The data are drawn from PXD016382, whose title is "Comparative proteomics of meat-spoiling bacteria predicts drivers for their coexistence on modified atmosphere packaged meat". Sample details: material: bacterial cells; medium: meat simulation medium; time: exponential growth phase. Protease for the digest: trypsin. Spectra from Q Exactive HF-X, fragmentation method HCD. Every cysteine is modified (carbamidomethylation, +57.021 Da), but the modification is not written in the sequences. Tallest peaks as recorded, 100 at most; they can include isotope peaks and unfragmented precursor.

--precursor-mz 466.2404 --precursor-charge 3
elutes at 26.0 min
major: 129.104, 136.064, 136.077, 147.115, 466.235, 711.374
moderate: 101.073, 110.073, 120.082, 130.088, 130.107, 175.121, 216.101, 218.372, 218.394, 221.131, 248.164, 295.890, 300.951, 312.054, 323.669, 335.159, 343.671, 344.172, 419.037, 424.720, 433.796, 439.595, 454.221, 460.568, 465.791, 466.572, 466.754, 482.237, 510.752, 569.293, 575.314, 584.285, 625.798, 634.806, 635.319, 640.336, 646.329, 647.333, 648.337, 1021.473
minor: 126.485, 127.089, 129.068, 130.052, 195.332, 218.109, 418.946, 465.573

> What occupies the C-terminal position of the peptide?
Lysine [K].

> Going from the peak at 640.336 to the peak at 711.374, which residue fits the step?
A difference of 71.038 is observed; it matches alanine (A), residue mass 71.037.

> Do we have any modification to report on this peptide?
Yes, it has deamidation on N5.

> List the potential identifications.
  KTFGN[+0.9840]HAAYSATK [98%]

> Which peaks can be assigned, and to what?
147.12  y1
248.16  y2
569.29  y5
640.34  y6
711.37  y7
424.72  y8^2
482.24  y9^2
510.75  y10^2
584.29  y11^2
634.81  y12^2
343.67  b6^2
625.80  b12^2
129.10  y1-18
130.09  y1-17
335.16  b6-17^2
460.57  precursor-17^3
466.24  precursor^3
110.07  imm H
120.08  imm F
136.08  imm Y
130.11  y1-18 13C
466.57  precursor^3 13C

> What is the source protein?
Oxidoreductase (BTBSAS_20087, A0A2X0S1G7, Brochothrix thermosphacta), residues 137 to 149 (shared; other genes: 1).

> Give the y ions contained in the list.
y1, y2, y5, y6, y7, y8, y9, y10, y11 and y12.